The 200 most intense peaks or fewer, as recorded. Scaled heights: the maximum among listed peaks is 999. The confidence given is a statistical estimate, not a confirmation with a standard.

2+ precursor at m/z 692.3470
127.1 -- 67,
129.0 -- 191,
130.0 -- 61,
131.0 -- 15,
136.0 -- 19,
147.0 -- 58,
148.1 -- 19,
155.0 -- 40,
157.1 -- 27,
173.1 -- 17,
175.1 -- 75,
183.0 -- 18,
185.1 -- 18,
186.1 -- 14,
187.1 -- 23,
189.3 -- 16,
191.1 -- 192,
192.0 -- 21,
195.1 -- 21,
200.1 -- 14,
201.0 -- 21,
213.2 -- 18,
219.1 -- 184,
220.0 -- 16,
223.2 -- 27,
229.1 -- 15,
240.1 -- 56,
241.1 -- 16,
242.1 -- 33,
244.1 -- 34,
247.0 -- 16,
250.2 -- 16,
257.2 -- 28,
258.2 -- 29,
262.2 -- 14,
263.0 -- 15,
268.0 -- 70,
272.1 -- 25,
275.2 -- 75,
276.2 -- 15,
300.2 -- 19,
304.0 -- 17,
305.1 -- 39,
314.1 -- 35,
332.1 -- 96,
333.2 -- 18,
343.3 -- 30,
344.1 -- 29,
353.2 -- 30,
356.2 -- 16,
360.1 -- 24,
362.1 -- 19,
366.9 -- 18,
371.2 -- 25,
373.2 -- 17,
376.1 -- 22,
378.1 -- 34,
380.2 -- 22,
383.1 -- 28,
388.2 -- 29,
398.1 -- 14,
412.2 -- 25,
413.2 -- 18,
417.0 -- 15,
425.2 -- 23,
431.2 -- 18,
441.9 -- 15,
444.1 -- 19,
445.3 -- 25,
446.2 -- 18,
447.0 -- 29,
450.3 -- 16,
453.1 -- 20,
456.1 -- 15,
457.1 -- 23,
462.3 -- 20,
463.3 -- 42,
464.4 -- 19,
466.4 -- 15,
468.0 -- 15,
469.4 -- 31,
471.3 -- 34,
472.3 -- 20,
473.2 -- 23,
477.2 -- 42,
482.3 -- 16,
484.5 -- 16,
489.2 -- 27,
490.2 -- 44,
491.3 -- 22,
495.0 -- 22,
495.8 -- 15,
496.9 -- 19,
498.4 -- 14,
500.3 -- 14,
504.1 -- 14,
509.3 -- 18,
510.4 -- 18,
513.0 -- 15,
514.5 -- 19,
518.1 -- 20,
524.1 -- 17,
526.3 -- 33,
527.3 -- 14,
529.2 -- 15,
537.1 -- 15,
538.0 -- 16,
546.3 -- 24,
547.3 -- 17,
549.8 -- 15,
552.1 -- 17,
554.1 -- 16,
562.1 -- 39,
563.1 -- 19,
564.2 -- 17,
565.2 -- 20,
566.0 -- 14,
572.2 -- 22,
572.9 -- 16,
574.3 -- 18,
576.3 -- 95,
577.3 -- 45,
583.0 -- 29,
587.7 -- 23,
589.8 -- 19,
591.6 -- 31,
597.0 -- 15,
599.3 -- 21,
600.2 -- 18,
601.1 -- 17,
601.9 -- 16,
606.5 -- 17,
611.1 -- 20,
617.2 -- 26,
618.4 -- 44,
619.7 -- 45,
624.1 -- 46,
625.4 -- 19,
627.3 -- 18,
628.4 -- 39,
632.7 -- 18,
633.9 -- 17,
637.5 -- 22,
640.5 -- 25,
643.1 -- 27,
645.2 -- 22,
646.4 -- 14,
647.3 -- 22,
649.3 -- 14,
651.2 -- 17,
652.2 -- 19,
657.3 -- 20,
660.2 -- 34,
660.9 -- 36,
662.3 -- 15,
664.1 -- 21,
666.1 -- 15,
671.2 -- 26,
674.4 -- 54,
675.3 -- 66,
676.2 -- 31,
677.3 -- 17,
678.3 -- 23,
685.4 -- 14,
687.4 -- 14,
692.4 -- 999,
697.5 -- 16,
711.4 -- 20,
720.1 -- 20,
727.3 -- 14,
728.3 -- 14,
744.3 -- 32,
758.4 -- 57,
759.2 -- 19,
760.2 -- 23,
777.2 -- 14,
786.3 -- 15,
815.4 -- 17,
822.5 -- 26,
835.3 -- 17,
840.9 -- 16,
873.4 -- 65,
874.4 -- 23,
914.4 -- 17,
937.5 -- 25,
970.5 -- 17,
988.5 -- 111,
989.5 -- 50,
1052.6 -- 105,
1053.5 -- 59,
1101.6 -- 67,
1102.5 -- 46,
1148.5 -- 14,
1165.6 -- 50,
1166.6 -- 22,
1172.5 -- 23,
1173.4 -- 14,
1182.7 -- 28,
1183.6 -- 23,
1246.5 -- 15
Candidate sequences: {"M[+15.9949]ALDDM[+15.9949]VSTLKK": 0.99}
Elemental formula: C57H102N14O21S2 | Calculated mass: 1382.6785 Da | Share of listed intensity explained: 24% | Bond coverage: 9 of 11 | Measured neutral mass: 1382.679 Da | Residues whose order the peaks leave open: M1-A2, S8-T9
What each peak is:
* 147.0 = y1
* 275.2 = y2
* 388.2 = y3
* 576.3 = y5
* 675.3 = y6
* 822.5 = y7
* 937.5 = y8
* 1052.6 = y9
* 1165.6 = y10
* 219.1 = b2
* 332.1 = b3
* 447.0 = b4
* 562.1 = b5
* 129.0 = y1-H2O
* 257.2 = y2-H2O
* 258.2 = y2-NH3
* 371.2 = y3-NH3
* 471.3 = y4-H2O
* 1148.5 = y10-NH3
* 201.0 = b2-H2O
* 314.1 = b3-H2O
* 191.1 = a2
* 304.0 = a3
* 563.1 = b5 isotope
* 577.3 = y5 isotope
* 676.2 = y6 isotope
* 1053.5 = y9 isotope
* 1166.6 = y10 isotope

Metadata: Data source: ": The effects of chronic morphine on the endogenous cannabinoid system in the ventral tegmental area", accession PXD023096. Taxonomy: Rattus norvegicus. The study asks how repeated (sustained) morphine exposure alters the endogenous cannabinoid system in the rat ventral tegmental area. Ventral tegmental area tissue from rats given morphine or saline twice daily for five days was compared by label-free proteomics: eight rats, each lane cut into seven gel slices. Conditions of this sample: strain: Sprague Dawley; material: ventral tegmental area tissue; extract: RIPA lysate, SDS-PAGE in-gel trypsin digest. Source instrument: Orbitrap Fusion Lumos. Fragment tolerance: 0.5 m/z.